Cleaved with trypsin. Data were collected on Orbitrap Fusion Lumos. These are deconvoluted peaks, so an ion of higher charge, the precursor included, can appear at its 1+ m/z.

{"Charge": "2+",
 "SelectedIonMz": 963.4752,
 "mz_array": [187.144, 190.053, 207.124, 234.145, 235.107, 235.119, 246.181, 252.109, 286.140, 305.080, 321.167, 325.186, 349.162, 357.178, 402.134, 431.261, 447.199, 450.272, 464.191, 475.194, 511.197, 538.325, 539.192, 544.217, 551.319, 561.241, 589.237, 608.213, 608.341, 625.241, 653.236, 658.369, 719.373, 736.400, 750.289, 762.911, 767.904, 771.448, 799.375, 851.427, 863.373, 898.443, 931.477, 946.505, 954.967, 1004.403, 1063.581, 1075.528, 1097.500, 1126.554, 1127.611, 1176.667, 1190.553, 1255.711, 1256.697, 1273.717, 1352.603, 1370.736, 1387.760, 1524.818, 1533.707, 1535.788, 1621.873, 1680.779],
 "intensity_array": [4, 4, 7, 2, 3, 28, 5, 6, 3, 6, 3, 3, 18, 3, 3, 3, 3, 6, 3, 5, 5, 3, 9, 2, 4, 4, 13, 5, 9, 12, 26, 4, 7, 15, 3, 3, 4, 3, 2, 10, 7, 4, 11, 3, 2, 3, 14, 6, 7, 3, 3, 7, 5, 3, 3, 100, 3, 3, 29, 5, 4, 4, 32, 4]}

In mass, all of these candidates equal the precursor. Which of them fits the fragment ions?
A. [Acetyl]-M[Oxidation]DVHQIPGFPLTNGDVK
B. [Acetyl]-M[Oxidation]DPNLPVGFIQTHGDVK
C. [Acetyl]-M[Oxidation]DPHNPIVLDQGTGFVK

C.

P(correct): 99%
Marked peaks: 246.181 (y2); 450.272 (y4); 551.319 (y5); 608.341 (y6); 736.400 (y7); 851.427 (y8); 1063.581 (y10); 1176.667 (y11); 1273.717 (y12); 1387.760 (y13); 1524.818 (y14); 762.911 (y14 2+); 1621.873 (y15); 190.053 (b1); 305.080 (b2); 402.134 (b3); 539.192 (b4); 653.236 (b5); 750.289 (b6); 863.373 (b7); 1075.528 (b9); 1190.553 (b10); 1533.707 (b14); 1680.779 (b15); 719.373 (y7-NH3); 946.505 (y9-H2O); 1255.711 (y12-H2O); 1256.697 (y12-NH3); 1370.736 (y13-NH3); 475.194 (b4-CH4SO); 589.237 (b5-CH4SO); 799.375 (b7-CH4SO); 898.443 (b8-CH4SO); 1126.554 (b10-CH4SO); 511.197 (a4); 625.241 (a5); 931.477 (prec-CH4SO 2+); 954.967 (prec-NH3 2+); 207.124 (PH-CO internal); 235.119 (PH internal); 252.109 (HN internal); 325.186 (NPI internal); 349.162 (PHN internal); 357.178 (LDQ internal); 464.191 (DPHN internal); 538.325 (PIVLD internal); 658.369 (PHNPIV internal)